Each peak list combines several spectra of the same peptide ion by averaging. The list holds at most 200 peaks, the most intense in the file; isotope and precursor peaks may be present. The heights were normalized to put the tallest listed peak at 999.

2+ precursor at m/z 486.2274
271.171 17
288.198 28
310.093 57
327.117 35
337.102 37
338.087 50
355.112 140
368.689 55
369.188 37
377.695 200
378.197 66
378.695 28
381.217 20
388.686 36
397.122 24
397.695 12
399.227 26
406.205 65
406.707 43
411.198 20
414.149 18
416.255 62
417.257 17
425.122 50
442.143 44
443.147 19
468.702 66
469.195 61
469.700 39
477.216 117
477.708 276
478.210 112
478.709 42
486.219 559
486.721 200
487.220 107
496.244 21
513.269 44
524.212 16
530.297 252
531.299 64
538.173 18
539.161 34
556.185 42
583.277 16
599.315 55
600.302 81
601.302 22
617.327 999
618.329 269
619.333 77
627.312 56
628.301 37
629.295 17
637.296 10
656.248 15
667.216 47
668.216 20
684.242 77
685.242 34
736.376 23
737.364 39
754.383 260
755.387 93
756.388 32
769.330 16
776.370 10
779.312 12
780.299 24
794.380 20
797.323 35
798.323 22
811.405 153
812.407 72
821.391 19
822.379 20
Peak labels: 288.20 is y2 +LR, 416.26 is y3 +Q, 530.30 is y4 +N, 617.33 is y5 +S, 754.38 is y6 +H, 377.70 is y6²⁺, 811.41 is y7 +G, 406.21 is y7²⁺, 355.11 is b3 +C[Carbamidomethyl]GH, 442.14 is b4 +S, 556.19 is b5 +N, 684.24 is b6 +Q, 797.32 is b7 +L, 271.17 is y2-NH3, 399.23 is y3-NH3, 513.27 is y4-NH3, 599.32 is y5-H2O, 600.30 is y5-NH3, 736.38 is y6-H2O, 737.36 is y6-NH3, 368.69 is y6-H2O²⁺, 794.38 is y7-NH3, 397.70 is y7-NH3²⁺, 337.10 is b3-H2O, 538.17 is b5-H2O, 539.16 is b5-NH3, 667.22 is b6-NH3, 779.31 is b7-H2O, 780.30 is b7-NH3, 327.12 is a3, 414.15 is a4, 656.25 is a6, 769.33 is a7, 477.22 is parent-H2O²⁺, 477.71 is parent-NH3²⁺, 486.22 is parent²⁺, 369.19 is y6-H2O²⁺ iso1, 378.20 is y6²⁺ iso1, 378.70 is y6²⁺ iso2, 406.71 is y7²⁺ iso1, 417.26 is y3 iso1, 443.15 is b4 iso1, 478.21 is parent-NH3²⁺ iso1, 478.71 is parent-NH3²⁺ iso2, 486.72 is parent²⁺ iso1, 487.22 is parent²⁺ iso2, 531.30 is y4 iso1, 601.30 is y5-NH3 iso1, 618.33 is y5 iso1, 619.33 is y5 iso2, 668.22 is b6-NH3 iso1, 685.24 is b6 iso1, 755.39 is y6 iso1, 756.39 is y6 iso2, 798.32 is b7 iso1, 812.41 is y7 iso1
Likeliest peptide: C[Carbamidomethyl]GHSNQLR
Estimated probability: 99%
Competing matches: nothing close
Modified residues: carbamidomethylation on C1
Formula: C37H62N16O13S
Monoisotopic mass: 970.4403 Da
Intensity explained: 89%
Residues whose order the peaks leave open: none

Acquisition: The origin of the sample is Zea mays. Peptides were fragmented with CID.